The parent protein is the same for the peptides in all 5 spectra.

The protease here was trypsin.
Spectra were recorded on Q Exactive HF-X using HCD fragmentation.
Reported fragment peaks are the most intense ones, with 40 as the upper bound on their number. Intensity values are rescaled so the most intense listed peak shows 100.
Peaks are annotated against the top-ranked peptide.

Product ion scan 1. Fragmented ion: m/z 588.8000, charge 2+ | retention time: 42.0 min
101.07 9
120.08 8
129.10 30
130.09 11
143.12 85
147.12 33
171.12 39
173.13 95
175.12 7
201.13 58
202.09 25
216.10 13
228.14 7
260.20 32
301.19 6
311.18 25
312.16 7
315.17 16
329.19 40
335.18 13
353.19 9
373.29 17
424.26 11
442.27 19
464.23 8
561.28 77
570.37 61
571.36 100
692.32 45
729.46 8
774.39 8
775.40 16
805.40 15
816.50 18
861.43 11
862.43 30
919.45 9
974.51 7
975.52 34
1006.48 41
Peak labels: 147.12 (y1 +K), 335.18 (y3 +GM), 464.23 (y4 +E), 561.28 (y5 +P), 692.32 (y6 +M), 805.40 (y7 +I), 919.45 (y8 +N), 1006.48 (y9 +S), 171.12 (b2 +AV), 129.10 (y1-H2O), 130.09 (y1-NH3), 143.12 (a2), 315.17 (int. SNI)
Best hit: AVSNIMPEGMK
Assignment confidence: 0.99

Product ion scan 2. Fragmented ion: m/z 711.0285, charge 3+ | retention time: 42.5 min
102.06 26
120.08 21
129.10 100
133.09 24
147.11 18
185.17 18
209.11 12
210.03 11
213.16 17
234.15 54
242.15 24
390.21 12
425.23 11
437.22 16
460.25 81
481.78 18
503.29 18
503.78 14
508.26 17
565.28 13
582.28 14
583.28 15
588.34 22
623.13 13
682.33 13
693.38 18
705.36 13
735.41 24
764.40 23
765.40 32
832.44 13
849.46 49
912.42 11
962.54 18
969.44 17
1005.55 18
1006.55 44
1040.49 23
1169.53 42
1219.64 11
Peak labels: 147.11 (y1 +K), 234.15 (y2 +S), 460.25 (y4 +PE), 588.34 (y5 +K), 735.41 (y6 +F), 849.46 (y7 +N), 425.23 (y7(2+)), 962.54 (y8 +I), 481.78 (y8(2+)), 1219.64 (y11 +GAE), 682.33 (b5), 912.42 (b7 +TE), 969.44 (b8 +G), 1040.49 (b9 +A), 1169.53 (b10 +E), 129.10 (y1-H2O), 832.44 (y7-NH3), 705.36 (parent-NH3(3+)), 102.06 (imm(E)), 120.08 (imm(F))
Best hit: KYDFQTEGAEINFKPESK
Assignment confidence: 0.99

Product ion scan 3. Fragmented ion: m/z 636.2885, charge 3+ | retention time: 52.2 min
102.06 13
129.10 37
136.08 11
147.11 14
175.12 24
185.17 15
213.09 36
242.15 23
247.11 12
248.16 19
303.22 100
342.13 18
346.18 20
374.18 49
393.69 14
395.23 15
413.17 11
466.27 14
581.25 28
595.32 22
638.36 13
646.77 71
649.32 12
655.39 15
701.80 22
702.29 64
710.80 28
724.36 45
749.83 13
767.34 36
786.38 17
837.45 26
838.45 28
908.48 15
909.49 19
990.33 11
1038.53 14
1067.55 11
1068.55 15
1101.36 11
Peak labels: 175.12 (y1 +R), 303.22 (y2 +K), 649.32 (y5 +C[Carbamidomethyl]AD), 786.38 (y6 +H), 393.69 (y6(2+)), 581.25 (y9(2+) +MED), 646.77 (y10(2+) +M), 710.80 (y11(2+) +Q), 767.34 (y12(2+) +L), 374.18 (b3 +[Gln->pyro-Glu]-QYV), 701.80 (y11-H2O(2+)), 702.29 (y11-NH3(2+)), 247.11 (a2), 346.18 (a3), 242.15 (int. LQ), 102.06 (imm(E)), 136.08 (imm(Y))
Best hit: [Gln->pyro-Glu]-QYVLQMMEDHC[Carbamidomethyl]ADKR
Assignment confidence: 0.99

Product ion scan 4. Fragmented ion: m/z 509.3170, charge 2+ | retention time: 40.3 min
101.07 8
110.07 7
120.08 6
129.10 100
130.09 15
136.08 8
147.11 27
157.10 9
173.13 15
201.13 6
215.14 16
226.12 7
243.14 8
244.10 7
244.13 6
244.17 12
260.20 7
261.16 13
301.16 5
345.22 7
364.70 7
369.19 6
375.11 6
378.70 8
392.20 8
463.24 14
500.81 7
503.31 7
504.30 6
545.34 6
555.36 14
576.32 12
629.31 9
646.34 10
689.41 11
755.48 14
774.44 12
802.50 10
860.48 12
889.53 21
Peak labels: 147.11 (y1 +K), 261.16 (y2 +N), 392.20 (y3 +M), 463.24 (y4 +A), 576.32 (y5 +L), 689.41 (y6 +L), 802.50 (y7 +L), 889.53 (y8 +S), 129.10 (y1-H2O), 130.09 (y1-NH3), 244.13 (y2-NH3), 500.81 (parent-NH3(2+))
Best hit: KSLLLAMNK
Assignment confidence: 0.99

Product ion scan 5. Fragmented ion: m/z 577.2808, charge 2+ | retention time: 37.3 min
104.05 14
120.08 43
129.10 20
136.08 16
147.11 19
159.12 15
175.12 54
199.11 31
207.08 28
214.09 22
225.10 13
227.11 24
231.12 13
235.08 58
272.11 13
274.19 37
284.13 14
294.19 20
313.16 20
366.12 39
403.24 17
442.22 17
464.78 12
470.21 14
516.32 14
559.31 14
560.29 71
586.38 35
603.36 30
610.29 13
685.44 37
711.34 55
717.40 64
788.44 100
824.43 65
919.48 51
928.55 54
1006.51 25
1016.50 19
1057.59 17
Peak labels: 175.12 (y1 +R), 274.19 (y2 +V), 403.24 (y3 +E), 516.32 (y4 +L), 603.36 (y5 +S), 717.40 (y6 +N), 788.44 (y7 +A), 919.48 (y8 +M), 1006.51 (y9 +S), 235.08 (b2 +M[Oxidation]S), 366.12 (b3 +M), 207.08 (a2), 104.05 (imm(M))
Best hit: M[Oxidation]SMANSLEVR
Assignment confidence: 0.99

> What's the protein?
asparagine synthase (glutamine-hydrolyzing) (asnB, A0A1D2LRT6, Brochothrix thermosphacta).

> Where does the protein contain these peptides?
KSLLLAMNK (165-173), AVSNIMPEGMK (397-407), MSMANSLEVR (488-497), QYVLQMMEDHCADKR (579-593), KYDFQTEGAEINFKPESK (616-633).

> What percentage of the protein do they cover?
In residues: 63 of 633, or 10%.